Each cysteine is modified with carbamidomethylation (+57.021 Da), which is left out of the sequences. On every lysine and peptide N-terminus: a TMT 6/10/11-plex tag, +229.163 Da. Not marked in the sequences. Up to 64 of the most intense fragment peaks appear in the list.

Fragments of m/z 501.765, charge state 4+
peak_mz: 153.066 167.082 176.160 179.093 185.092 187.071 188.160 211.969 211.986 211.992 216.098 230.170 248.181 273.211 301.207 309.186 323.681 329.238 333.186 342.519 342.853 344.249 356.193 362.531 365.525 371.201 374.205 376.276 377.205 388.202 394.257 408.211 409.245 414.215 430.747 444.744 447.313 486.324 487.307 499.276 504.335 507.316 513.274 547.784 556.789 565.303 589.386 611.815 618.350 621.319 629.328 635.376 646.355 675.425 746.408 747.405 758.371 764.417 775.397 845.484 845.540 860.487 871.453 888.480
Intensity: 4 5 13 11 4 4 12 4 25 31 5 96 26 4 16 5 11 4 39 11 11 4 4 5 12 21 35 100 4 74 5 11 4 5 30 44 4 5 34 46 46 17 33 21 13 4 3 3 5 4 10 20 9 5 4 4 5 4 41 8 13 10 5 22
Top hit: RMEELHSQEMQK
Conf.: 0.99
Modified residues: only the fixed ones
Elemental formula: C78[13C]8H144N22[15N]2O26S2
Theoretical neutral mass: 2003.0334 Da
Explained intensity: 59%
From protein: Splicing factor, proline- and glutamine-rich (Sfpq, Q8VIJ6)
Position in protein: 540-551
Protein's organism: Mus musculus
Order taken from the database: R1-E3
Assigned peaks: internal SQ = 216.10 | tag ion = 230.17 | b3^2+ = 323.68 | b6^3+ = 342.52 | b6^3+ isotope = 342.85 | y1 = 376.28 | b4^2+ = 388.20 | b8^3+ = 414.22 | b5^2+ = 444.74 | y2-18 = 486.32 | y2-17 = 487.31 | y2 = 504.34 | b6^2+ = 513.27 | b7-18^2+ = 547.78 | b7^2+ = 556.79 | b8-18^2+ = 611.82 | b3-17 = 629.33 | y3 = 635.38 | b3 = 646.36 | y4-18 = 746.41 | a4 = 747.41 | b4-17 = 758.37 | y4 = 764.42 | b4 = 775.40 | a5 = 860.49 | b5-17 = 871.45 | b5 = 888.48

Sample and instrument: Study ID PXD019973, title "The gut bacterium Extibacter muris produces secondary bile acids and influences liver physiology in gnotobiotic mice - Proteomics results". The sample analysed here came from Mus musculus. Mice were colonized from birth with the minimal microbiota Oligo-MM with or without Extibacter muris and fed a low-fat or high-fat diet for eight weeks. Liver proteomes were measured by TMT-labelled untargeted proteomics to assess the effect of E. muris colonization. Liver lysed in urea/CHAPS buffer, desalted, TMT-10-plex labelled; nano-UPLC (C18, 150 min gradient) on Q Exactive HF; search against mouse UniProt in ProteomeDiscoverer 2.2. The sample: material: liver. Cleavage enzyme: trypsin. MS used: Q Exactive HF.